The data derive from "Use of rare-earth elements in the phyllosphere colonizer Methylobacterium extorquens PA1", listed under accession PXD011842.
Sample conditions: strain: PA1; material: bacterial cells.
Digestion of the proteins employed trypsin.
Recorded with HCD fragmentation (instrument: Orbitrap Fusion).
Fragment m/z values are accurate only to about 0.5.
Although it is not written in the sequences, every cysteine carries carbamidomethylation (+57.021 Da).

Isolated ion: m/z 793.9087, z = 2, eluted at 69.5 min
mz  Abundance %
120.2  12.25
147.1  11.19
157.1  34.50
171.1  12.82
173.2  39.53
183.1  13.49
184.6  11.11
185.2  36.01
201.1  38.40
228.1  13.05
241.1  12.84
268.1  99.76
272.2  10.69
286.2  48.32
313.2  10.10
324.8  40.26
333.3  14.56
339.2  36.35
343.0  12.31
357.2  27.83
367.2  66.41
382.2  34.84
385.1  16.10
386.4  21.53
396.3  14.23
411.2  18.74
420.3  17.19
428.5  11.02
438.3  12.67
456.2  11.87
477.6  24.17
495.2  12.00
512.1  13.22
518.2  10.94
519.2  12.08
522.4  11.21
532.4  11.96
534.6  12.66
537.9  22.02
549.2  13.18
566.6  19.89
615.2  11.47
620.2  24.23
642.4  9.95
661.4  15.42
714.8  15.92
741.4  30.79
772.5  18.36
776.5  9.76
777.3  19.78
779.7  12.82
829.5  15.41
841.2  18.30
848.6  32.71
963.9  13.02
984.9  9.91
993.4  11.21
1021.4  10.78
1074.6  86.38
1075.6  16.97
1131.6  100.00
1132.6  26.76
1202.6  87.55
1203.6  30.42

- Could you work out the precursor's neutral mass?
  Using (m/z − 1.00728) × 2, the mass is 1585.803 Da.

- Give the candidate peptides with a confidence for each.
  AITVAGPEADIEAAMK (confidence 99%)

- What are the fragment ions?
  y1 147.1
a2 157.1
b2 185.2
b3-H2O 268.1
b3 286.2
b4-H2O 367.2
y4 420.3
b5-H2O 438.3
b6-H2O 495.2
y10++ 537.9
y5 549.2
y7 777.3
y8 848.6
y10 1074.6
y10 iso1 1075.6
y11 1131.6
y11 iso1 1132.6
y12 1202.6
y12 iso1 1203.6

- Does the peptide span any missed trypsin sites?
  No.